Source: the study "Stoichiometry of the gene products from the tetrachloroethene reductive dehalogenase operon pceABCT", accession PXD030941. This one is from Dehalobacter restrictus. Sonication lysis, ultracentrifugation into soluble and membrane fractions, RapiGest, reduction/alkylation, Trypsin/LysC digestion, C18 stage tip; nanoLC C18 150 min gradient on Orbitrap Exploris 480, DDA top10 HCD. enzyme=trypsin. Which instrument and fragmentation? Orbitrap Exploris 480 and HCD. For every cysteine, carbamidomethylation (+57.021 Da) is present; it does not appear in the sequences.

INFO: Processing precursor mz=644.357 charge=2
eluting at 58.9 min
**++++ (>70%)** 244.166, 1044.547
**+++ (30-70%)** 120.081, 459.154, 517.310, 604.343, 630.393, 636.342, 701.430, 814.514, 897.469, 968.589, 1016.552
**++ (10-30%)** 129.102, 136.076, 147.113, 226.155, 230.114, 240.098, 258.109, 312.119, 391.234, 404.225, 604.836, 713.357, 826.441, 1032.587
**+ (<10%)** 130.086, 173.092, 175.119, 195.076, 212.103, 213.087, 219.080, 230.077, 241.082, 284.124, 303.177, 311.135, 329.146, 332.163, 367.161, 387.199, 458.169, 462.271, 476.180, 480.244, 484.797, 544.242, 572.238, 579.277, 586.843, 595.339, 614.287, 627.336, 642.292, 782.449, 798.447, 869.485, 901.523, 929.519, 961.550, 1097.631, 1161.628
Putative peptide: DNIRDVIAFPK (99%)
PTMs: none
Molecular formula: C58H94N16O17
Calculated monoisotopic mass: 1286.6983 Da
Matched intensity: 38%
Cleavages seen: 8 of 10
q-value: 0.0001
Protein match: Aspartate--tRNA(Asp/Asn) ligase (aspS, A0A857DHC8)
Residues: 547-557
Species: Dehalobacter restrictus
Stretches of unproven order: I3-D5
Matched peaks:
120.08: immonium F
129.10: y1-H2O
130.09: y1-NH3
147.11: y1
226.16: y2-H2O
230.08: b2
244.17: y2
391.23: y3
462.27: y4
586.84: y10 2+
614.29: b5
713.36: b6
798.45: a7
826.44: b7
1016.55: a9
1044.55: b9
Further peaks fit a co-eluting peptide: QEAM(ox)LAILTGAR/2 at m/z 645.35, with y1 175.12, b2 258.11, y3 303.18, b3 329.15, y4 404.23, b4 476.18, y5 517.31, y6 630.39, y7 701.43, y8 814.51, y9 961.55, y10 1032.59, y11 1161.63